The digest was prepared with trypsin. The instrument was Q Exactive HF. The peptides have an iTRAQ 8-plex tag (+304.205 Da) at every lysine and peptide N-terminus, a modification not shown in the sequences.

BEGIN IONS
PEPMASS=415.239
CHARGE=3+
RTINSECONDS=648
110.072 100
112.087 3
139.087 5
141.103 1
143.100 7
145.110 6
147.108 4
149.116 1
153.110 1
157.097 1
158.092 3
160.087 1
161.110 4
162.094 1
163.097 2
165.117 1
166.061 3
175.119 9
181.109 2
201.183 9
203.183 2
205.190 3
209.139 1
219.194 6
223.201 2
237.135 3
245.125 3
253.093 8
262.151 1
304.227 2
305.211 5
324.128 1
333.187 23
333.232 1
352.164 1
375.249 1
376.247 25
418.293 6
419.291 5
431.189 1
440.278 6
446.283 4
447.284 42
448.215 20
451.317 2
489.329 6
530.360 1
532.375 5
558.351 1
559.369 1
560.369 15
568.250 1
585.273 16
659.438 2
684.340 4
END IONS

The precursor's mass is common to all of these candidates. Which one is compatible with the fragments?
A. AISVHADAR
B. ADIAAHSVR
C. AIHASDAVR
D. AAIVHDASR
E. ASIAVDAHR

Best fit: D

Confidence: 0.99
Fragment matches: 110.072 Imm-H, 447.284 b2, 376.247 b1, 333.187 y3, 448.215 y4, 585.273 y5, 560.369 b3, 175.119 y1, 253.093 internal-HD, 419.291 a2, 532.375 a3, 305.211 intact tag, 684.340 y6, 237.135 internal-VH, 112.087 Imm-R-NH3, 245.125 y2-NH3, 158.092 y1-NH3, 659.438 b4, 431.189 y4-NH3, 262.151 y2, 568.250 y5-NH3, 324.128 internal-HDA, 352.164 internal-VHD, 209.139 internal-VH-CO